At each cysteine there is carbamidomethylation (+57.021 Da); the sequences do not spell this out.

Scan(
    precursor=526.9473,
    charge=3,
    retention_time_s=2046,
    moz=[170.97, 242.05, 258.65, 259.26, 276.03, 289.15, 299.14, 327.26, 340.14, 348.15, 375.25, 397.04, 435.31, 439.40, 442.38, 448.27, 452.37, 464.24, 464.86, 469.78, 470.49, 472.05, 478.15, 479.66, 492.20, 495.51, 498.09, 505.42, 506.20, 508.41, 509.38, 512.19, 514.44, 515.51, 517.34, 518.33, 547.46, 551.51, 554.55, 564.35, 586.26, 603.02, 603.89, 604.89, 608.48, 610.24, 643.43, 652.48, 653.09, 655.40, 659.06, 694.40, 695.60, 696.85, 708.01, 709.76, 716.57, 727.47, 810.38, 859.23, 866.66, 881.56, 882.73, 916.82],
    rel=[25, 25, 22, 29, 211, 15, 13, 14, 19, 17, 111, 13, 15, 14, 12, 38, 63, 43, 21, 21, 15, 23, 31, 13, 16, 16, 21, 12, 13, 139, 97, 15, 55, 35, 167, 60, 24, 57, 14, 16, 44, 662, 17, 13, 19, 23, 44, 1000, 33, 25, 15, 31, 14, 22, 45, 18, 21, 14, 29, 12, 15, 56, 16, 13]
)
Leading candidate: FQVPLKGEEVYNR
Match confidence: 99%
Modifications: none
Molecular formula: C72H111N19O21
Monoisotopic mass: 1577.8202 Da
Precursor mass error: -0.1 ppm
Matched intensity: 59%
Backbone bonds with an ion: 6 of 12
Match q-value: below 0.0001
Neutral mass: 1577.820 Da
Peak annotations: b(2)-NH3 at 259.26, b(2) or y(4)++ at 276.03, b(3) at 375.25, y(3) at 452.37, y(8)++ at 498.09, y(4) at 551.51, y(10)++ at 603.02, y(11)++ at 652.48, y(12)++ at 716.57, b(8)-H2O at 881.56, b(8)-H2O M+1 at 882.73

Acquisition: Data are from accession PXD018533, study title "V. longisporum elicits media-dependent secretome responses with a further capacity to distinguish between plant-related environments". This sample is of Verticillium longisporum origin. Experimental condition: strain: Vl43; material: culture supernatant (exoproteome); medium: simulated xylem medium; time: 4 days in test medium after 4 days pre-culture. For digestion, trypsin was used. Acquired on LTQ Orbitrap Velos with CID. MS2 resolution: low (0.5 m/z tolerance).